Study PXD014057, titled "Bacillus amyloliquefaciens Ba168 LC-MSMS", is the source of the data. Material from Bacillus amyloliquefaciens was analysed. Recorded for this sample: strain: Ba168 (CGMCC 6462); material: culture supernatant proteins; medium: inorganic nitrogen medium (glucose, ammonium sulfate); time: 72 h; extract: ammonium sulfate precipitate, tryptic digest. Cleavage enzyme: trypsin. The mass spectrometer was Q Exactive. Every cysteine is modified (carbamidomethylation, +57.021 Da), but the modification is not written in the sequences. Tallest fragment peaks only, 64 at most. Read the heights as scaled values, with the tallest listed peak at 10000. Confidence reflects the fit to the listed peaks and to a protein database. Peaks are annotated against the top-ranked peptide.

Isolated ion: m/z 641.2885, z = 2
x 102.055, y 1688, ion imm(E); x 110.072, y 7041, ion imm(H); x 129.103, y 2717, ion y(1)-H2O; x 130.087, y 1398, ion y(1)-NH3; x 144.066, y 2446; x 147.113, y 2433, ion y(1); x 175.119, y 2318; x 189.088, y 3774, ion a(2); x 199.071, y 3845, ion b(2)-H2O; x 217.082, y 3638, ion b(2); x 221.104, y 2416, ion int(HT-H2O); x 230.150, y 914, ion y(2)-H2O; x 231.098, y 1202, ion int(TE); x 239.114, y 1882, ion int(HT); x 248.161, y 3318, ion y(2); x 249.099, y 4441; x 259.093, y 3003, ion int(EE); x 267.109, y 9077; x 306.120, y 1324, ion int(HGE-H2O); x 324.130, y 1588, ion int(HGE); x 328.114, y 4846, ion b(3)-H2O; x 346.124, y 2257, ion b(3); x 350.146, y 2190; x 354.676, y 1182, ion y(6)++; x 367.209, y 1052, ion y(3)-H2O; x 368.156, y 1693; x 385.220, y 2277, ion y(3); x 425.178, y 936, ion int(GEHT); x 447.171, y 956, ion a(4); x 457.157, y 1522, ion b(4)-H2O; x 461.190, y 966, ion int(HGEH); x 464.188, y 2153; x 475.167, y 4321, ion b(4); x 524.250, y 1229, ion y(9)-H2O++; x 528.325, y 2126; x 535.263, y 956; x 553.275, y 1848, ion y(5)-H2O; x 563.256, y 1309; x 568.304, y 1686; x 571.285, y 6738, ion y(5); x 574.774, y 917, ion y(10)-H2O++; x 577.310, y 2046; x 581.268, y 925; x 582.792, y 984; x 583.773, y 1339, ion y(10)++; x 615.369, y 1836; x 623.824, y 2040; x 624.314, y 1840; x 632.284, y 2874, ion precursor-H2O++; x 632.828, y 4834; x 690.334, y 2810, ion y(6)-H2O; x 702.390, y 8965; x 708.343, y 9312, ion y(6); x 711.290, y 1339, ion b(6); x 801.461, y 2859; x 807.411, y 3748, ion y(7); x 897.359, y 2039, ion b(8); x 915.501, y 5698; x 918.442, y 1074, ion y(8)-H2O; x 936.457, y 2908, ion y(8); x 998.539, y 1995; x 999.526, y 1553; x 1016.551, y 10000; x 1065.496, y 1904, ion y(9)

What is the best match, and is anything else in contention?
DTEEVHGEHTK (0.99)
Probable co-eluting peptide: EHTNVSSPQKR, 2+, precursor 641.83. Ions: 175.119 y(1), 267.109 b(2), 368.156 b(3), 528.325 y(4), 581.268 b(5), 702.390 y(6), 801.461 y(7), 915.501 y(8), 1016.551 y(9)